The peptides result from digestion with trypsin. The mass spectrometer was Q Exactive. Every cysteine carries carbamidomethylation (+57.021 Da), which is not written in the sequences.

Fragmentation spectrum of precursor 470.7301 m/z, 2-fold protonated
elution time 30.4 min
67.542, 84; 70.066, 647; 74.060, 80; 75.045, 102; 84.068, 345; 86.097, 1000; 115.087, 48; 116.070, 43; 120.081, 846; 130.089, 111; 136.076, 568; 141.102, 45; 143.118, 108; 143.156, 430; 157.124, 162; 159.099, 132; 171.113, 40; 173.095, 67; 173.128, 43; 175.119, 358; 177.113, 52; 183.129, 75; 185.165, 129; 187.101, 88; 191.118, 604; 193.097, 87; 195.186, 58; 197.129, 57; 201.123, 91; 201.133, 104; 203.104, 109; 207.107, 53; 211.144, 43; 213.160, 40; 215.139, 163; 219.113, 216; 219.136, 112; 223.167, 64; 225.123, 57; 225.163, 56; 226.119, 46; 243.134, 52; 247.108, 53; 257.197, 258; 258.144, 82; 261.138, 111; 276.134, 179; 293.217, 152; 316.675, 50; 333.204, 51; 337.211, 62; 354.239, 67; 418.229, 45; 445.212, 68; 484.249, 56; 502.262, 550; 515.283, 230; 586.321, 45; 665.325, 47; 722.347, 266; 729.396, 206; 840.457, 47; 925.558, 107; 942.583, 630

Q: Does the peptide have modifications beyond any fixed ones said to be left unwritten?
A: Nope.

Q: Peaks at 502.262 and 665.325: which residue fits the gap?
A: The step is 163.063; tyrosine (Y) has residue mass 163.063 and matches it.

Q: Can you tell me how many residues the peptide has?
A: The peptide is 8 residues long.

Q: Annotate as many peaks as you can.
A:
- 120.08: imm(F)
- 70.07: imm(P)
- 191.12: a2
- 136.08: imm(Y)
- 502.26: y4
- 175.12: y1
- 722.35: y6
- 219.11: b2
- 276.13: b3
- 74.06: imm(T)
- 484.25: y4-H2O
- 665.33: y5

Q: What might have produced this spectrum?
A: AFGYPTER
Match confidence: secure

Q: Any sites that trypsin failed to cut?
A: The peptide contains none.